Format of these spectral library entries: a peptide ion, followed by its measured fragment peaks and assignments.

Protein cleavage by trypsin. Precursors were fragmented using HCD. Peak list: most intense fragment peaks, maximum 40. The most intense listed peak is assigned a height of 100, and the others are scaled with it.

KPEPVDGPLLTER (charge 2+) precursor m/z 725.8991
110.072	32	?
120.081	36	?
129.103	100	?
130.087	31	?
136.076	34	?
143.119	15	?
147.113	45	?
169.134	14	?
173.129	17	?
175.121	47	y1
181.097	16	?
185.129	14	?
195.089	12	?
199.109	14	?
215.140	16	?
217.082	18	?
226.120	17	?
226.155	19	b2
227.104	14	?
337.190	27	b3-H2O
355.198	21	b3
369.178	19	int. PVDG
389.191	12	?
458.204	12	?
482.263	23	?
548.808	19	y10^2
559.276	14	?
598.339	14	?
696.445	35	?
717.395	18	precursor-NH3^2
717.909	12	?
728.402	61	?
785.456	47	y7
786.470	19	?
831.421	12	?
900.488	20	y8
1096.609	55	y10
1117.565	12	?
1225.651	13	y11
1322.706	17	y12
Match confidence: 0.99

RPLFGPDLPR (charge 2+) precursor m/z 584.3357
110.072	13	?
112.087	13	immonium R-NH3
115.087	8	?
120.081	8	immonium F
129.103	17	?
130.087	6	?
136.076	49	?
140.082	8	?
147.114	11	?
157.109	30	y1-H2O
158.093	6	y1-NH3
175.120	42	y1
183.150	10	int. PL-CO
192.102	10	?
211.145	8	int. PL
237.126	8	?
244.167	8	?
255.146	34	y2-NH3
260.197	6	?
272.173	15	y2
326.173	12	int. PDL
385.257	86	y3
470.337	22	?
554.815	14	?
565.348	8	?
575.333	18	precursor-H2O^2
575.826	59	precursor-NH3^2
586.367	8	?
654.355	7	y6
711.433	10	?
765.405	6	b7-H2O
766.394	25	b7-NH3
783.418	100	b7
801.430	11	y7
896.500	17	b8
899.550	6	?
903.487	5	?
914.516	7	y8
1011.567	38	y9
1108.622	6	?
Match confidence: 0.99